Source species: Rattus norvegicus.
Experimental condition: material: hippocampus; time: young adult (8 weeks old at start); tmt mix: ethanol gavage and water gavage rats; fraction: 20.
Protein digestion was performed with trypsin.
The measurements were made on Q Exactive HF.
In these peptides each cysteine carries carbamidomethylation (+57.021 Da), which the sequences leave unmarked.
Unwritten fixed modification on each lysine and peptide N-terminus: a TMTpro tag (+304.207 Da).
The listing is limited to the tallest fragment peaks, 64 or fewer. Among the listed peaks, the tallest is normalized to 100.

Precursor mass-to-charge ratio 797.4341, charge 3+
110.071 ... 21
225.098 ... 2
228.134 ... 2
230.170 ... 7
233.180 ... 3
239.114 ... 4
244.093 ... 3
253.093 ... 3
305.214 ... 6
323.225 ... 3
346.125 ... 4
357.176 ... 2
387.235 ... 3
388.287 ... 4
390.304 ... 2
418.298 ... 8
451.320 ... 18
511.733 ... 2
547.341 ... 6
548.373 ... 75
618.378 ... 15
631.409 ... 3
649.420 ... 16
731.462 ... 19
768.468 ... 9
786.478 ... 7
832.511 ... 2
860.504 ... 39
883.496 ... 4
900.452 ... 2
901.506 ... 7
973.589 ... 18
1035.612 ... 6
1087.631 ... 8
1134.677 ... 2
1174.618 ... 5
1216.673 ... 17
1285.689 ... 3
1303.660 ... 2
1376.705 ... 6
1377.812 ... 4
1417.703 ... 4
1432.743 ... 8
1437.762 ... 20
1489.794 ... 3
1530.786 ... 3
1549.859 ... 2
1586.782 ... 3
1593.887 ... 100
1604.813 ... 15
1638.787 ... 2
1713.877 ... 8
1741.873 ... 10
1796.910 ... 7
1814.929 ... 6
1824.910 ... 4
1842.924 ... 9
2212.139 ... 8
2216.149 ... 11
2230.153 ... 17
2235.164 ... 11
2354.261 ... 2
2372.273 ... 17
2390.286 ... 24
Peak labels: y1 +K at 451.320 | y2 +P at 548.373 | y3 +T at 649.420 | y4 +H at 786.478 | y5 +D at 901.506 | y7 +CI at 1174.618 | y8 +E at 1303.660 | y9 +N at 1417.703 | y10 +L at 1530.786 | b1 +L at 418.298 | b2 +E at 547.341 | b3 +A at 618.378 | b4 +L at 731.462 | b5 +E at 860.504 | b6 +L at 973.589 | b7 +N at 1087.631 | b8 +E at 1216.673 | b9 +C at 1376.705 | b10 +I at 1489.794 | b11 +D at 1604.813 | b12 +H at 1741.873 | b13 +T at 1842.924 | y3-H2O at 631.409 | y4-H2O at 768.468 | y5-H2O at 883.496 | b13-H2O at 1824.910 | a1 at 390.304 | a5 at 832.511 | a12 at 1713.877 | a13 at 1814.929 | precursor at 2390.286 | int(DH-CO) at 225.098 | int(LN) at 228.134 | int(HT) at 239.114 | int(NE) at 244.093 | int(DH) at 253.093 | int(ELN) at 357.176 | immonium H at 110.071 | tag ion at 305.214
Sequences that fit:
  LEALELNECIDHTPK	near certain
Calculated monoisotopic mass: 2389.2808 Da
Backbone bonds with an ion: 14 of 14
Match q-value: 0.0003